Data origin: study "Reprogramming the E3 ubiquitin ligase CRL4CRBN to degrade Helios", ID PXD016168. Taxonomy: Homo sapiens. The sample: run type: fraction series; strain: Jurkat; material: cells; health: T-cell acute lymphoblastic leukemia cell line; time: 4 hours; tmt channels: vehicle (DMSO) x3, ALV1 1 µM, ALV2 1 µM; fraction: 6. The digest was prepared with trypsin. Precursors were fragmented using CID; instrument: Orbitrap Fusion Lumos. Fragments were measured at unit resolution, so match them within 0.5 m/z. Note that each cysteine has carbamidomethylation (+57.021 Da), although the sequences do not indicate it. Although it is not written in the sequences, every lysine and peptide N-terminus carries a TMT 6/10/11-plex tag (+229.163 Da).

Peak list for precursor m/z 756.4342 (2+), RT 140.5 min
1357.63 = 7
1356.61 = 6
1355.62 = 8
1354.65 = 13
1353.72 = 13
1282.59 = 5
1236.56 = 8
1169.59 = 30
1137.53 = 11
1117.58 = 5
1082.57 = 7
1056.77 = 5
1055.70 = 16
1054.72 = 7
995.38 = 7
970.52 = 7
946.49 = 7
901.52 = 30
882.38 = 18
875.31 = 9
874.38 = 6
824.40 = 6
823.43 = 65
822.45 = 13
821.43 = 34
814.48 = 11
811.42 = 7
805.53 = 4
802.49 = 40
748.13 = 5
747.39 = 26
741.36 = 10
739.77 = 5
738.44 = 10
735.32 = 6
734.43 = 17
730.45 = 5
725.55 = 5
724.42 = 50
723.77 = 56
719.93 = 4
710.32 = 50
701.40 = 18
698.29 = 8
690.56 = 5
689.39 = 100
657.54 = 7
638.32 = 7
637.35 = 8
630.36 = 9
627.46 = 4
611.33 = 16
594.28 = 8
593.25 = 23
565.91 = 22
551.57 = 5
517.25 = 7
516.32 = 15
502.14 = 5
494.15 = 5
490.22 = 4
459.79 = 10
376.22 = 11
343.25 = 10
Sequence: LSSLALSSFTTR (confidence 99%)
Mods: only the fixed ones | Chemical formula: C64[13C]4H115N16[15N]O21 | Monoisotopic mass: 1510.8558 Da | Precursor error: -1.3 ppm | Bonds covered: 8 of 11 | Protein match: Phospholipid-transporting ATPase ID (ATP8B2, P98198) | Species: Homo sapiens | Order taken from the database: S8-T10, T11-R12
Assigned peaks:
1357.63 = 7 (none)
1356.61 = 6 (none)
1355.62 = 8 (none)
1354.65 = 13 (none)
1353.72 = 13 (none)
1282.59 = 5 (none)
1236.56 = 8 (b10)
1169.59 = 30 (y11)
1137.53 = 11 (none)
1117.58 = 5 (b9-18)
1082.57 = 7 (y10)
1056.77 = 5 (none)
1055.70 = 16 (none)
1054.72 = 7 (none)
995.38 = 7 (y9)
970.52 = 7 (b8-18)
946.49 = 7 (none)
901.52 = 30 (b7)
882.38 = 18 (y8)
875.31 = 9 (none)
874.38 = 6 (none)
824.40 = 6 (none)
823.43 = 65 (none)
822.45 = 13 (none)
821.43 = 34 (none)
814.48 = 11 (b6)
811.42 = 7 (y7)
805.53 = 4 (none)
802.49 = 40 (none)
748.13 = 5 (none)
747.39 = 26 (precursor-18^2+)
741.36 = 10 (none)
739.77 = 5 (none)
738.44 = 10 (none)
735.32 = 6 (none)
734.43 = 17 (none)
730.45 = 5 (none)
725.55 = 5 (none)
724.42 = 50 (none)
723.77 = 56 (none)
719.93 = 4 (none)
710.32 = 50 (none)
701.40 = 18 (b5)
698.29 = 8 (y6)
690.56 = 5 (none)
689.39 = 100 (none)
657.54 = 7 (none)
638.32 = 7 (none)
637.35 = 8 (none)
630.36 = 9 (b4)
627.46 = 4 (none)
611.33 = 16 (y5)
594.28 = 8 (none)
593.25 = 23 (y5-18)
565.91 = 22 (none)
551.57 = 5 (none)
517.25 = 7 (b3)
516.32 = 15 (none)
502.14 = 5 (none)
494.15 = 5 (none)
490.22 = 4 (none)
459.79 = 10 (none)
376.22 = 11 (none)
343.25 = 10 (b1)